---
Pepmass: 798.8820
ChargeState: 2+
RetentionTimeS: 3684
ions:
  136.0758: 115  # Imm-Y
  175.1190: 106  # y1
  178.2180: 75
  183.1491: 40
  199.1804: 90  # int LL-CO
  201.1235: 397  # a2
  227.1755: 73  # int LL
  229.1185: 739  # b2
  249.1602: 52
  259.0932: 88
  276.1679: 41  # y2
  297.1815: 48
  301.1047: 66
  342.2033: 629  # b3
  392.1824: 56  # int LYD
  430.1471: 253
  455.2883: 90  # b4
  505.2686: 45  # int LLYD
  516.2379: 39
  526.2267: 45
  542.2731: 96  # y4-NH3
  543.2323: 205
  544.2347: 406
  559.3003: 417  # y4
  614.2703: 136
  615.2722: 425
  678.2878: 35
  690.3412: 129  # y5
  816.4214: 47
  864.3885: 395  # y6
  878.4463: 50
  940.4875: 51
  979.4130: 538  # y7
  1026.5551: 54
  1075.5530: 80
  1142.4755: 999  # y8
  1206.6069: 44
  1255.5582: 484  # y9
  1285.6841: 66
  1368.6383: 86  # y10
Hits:
1. DLLLYDC(pam)MPWTR - 0.90
Modified residues: propionamide on C7; Chemical formula: C72H109N17O20S2; Error: +1.1 ppm; Backbone bonds with an ion: 9 of 11; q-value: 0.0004; Residues whose order the peaks leave open: D1-L2, P9-W10

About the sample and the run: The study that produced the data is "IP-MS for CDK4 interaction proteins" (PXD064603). Taxon: Homo sapiens. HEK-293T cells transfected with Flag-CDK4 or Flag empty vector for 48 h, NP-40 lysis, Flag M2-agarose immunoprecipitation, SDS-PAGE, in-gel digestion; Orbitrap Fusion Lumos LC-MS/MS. Sample details: strain: HEK-293T; material: cells; genotype: Flag-CDK4 overexpression; treatment: anti-Flag immunoprecipitation; time: 48 h after transfection; extract: Flag M2-agarose pull-down, SDS-PAGE. Peptides were produced with trypsin as the protease. Tandem mass spectra were obtained on Orbitrap Fusion Lumos by means of HCD fragmentation.